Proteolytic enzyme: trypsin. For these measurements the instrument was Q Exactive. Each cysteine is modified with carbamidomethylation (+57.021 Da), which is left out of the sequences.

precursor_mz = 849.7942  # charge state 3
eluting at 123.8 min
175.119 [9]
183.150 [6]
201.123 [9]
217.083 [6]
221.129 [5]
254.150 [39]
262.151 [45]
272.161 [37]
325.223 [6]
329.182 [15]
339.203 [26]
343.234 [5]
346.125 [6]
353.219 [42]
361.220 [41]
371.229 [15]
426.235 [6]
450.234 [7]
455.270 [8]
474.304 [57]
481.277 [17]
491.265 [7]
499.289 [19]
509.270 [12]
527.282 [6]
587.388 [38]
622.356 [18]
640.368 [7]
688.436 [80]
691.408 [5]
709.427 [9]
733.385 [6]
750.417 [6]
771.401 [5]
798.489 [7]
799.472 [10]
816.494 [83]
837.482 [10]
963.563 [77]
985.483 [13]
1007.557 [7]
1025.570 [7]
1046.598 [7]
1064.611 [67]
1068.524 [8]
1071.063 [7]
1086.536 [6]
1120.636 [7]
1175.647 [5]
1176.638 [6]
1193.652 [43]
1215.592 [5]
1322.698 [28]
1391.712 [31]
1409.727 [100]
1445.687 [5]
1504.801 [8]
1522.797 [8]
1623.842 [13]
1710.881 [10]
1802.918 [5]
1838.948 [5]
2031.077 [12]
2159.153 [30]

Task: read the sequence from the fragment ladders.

Precursor at m/z 849.7942 and 3+, hence neutral mass 2546.361 Da.

Series: y; read from: C-terminus; start: water plus a proton (19.018):
y1 175.119: +156.101 = R
y2 262.151: +87.032 = S
y3 361.220: +99.069 = V
y4 474.304: +113.084 = L/I
y5 587.388: +113.084 = L/I
y6 688.436: +101.048 = T
y7 816.494: +128.058 = Q
y8 963.563: +147.069 = F
y9 1064.611: +101.048 = T
y10 1193.652: +129.041 = E
y11 1322.698: +129.046 = E
y12 1409.727: +87.029 = S
y(n) 1710.881: +301.154 = a gap, not read here
y(n) 1838.948: +128.067 = Q
Between the last y ion and the whole peptide (MH+): 708.42 = a gap, not read here

b-ion series, N-terminus onward, starting at 1.007 (a proton):
b(n) 272.161: +271.154 = a gap, not read here
b(n) 371.229: +99.068 = V
b(n) 499.289: +128.060 = Q
b(n) 709.427: +210.138 = a gap consistent with L/I + P
b(n) 837.482: +128.055 = Q
b(n) 1025.570: +188.088 = a gap consistent with S + T

Joining the ladders at b 1025.570 and y 1409.727: 113.08 = L/I

Reading, N- to C-terminus: <gap 271.154>VQ<gap 210.138>Q<gap 188.088>LSEETFQTLLVSR (unresolved stretches are given as masses). Mass does not tell L from I, so L stands for either.

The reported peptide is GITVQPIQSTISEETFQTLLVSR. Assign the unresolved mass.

Gap 271.154 -> GIT (271.153)
Gap 210.138 -> PI (210.137)
Gap 188.088 -> ST (188.080)
Its calculated mass is 2546.359 Da, and the precursor gives 2546.361.

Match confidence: 0.99
Assigned peaks:
mz,ion
175.119,y1
201.123,internal TV
217.083,internal SE
254.150,b3-18
262.151,y2
272.161,b3
329.182,internal TVQ
339.203,internal QPI
343.234,a4
346.125,internal SEE
353.219,b4-18
361.220,y3
371.229,b4
426.235,internal TVQP
474.304,y4
481.277,b5-18
499.289,b5
527.282,internal PIQST
587.388,y5
640.368,internal PIQSTI
688.436,y6
691.408,b7-18
709.427,b7
798.489,y7-18
799.472,y7-17
816.494,y7
837.482,b8
963.563,y8
1007.557,b10-18
1025.570,b10
1046.598,y9-18
1064.611,y9
1120.636,b11-18
1175.647,y10-18
1193.652,y10
1322.698,y11
1391.712,y12-18
1409.727,y12
1504.801,y13-18
1710.881,y15
1838.948,y16
2031.077,y18-18
2159.153,y19-18